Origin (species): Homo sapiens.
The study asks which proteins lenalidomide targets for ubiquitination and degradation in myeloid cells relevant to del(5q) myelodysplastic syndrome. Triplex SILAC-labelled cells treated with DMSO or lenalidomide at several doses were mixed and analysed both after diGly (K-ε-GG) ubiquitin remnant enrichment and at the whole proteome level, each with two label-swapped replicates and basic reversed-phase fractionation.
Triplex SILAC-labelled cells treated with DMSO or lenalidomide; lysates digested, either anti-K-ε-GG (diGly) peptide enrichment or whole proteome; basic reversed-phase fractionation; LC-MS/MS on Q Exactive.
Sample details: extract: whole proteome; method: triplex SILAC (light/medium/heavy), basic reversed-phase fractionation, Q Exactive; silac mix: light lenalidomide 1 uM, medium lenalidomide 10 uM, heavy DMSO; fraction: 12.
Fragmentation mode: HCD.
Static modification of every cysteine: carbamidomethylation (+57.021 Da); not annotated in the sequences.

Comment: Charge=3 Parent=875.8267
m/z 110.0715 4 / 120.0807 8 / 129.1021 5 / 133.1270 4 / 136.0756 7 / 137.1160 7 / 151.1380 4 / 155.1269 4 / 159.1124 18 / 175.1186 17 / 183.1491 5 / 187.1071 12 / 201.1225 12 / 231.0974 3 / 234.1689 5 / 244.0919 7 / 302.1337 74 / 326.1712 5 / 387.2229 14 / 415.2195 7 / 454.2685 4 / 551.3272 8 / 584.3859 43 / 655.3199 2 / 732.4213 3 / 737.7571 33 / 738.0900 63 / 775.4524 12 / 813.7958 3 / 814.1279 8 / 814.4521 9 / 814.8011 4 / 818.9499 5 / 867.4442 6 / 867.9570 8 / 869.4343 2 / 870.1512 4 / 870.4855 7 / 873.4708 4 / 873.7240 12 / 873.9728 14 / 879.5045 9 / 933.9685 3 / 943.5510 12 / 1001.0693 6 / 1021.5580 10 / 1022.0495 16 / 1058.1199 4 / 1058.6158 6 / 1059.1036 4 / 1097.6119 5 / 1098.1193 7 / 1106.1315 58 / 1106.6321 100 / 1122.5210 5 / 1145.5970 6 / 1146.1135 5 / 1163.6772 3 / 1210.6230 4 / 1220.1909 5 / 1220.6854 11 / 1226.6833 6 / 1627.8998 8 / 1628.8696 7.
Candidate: SVDIPLDKTVVNKDVFRDPALKR (0.90)
Modified residues: none
Calculated mass: 2624.4650 Da
Error: -2.6 ppm
Cleavages seen: 9 of 22
Protein's organism: Homo sapiens
Peaks accounted for:
1106.6321 y19 2+ isotope
302.1337 b3
1106.1315 y19 2+
584.3859 y5
159.1124 a2
175.1186 y1
387.2229 a4
943.5510 y16 2+
187.1071 b2
775.4524 y20 3+
1220.6854 y21 2+ isotope
1021.5580 b18 2+
879.5045 y15 2+
814.1279 y21 3+ isotope
551.3272 y9 2+
120.0807 immonium F
1098.1193 y19-NH3 2+ isotope
415.2195 b4
870.4855 precursor-NH3 3+ isotope
1001.0693 y17 2+
326.1712 int. DIP
1097.6119 y19-NH3 2+
1220.1909 y21 2+
454.2685 int. PLDK
870.1512 precursor-NH3 3+
813.7958 y21 3+